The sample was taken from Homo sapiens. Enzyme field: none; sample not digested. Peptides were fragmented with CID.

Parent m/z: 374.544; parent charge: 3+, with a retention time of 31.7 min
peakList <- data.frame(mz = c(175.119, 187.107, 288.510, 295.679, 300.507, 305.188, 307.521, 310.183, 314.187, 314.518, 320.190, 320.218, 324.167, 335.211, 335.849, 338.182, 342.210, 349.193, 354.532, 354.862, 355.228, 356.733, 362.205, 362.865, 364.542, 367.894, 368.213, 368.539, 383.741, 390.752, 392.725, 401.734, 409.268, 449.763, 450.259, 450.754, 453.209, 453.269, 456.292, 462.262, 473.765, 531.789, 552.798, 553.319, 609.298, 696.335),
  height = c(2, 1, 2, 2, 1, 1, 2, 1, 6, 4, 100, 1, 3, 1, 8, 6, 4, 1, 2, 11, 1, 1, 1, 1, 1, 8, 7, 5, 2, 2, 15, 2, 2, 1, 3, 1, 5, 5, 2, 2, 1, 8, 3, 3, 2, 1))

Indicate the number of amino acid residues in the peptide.
9 residues in total.

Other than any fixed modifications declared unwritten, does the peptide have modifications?
None to report.

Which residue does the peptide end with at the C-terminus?
Y = tyrosine.

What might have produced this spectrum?
RRISGVDRY
Assignment confidence: high
Could also be: nothing close

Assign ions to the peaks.
338.182 y2, 453.209 y3, 609.298 y5, 696.335 y6, 335.211 b6^2+, 392.725 b7^2+, 409.268 b3-NH3, 553.319 b5-NH3, 462.262 b8-NH3^2+, 368.539 precursor-H2O^3+

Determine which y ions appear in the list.
y2, y3, y5 and y6.

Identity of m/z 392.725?
At m/z 392.725: b7^2+, corresponding to the first 7 residues (RRISGVD), charge 2+.

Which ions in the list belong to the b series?
b6 and b7.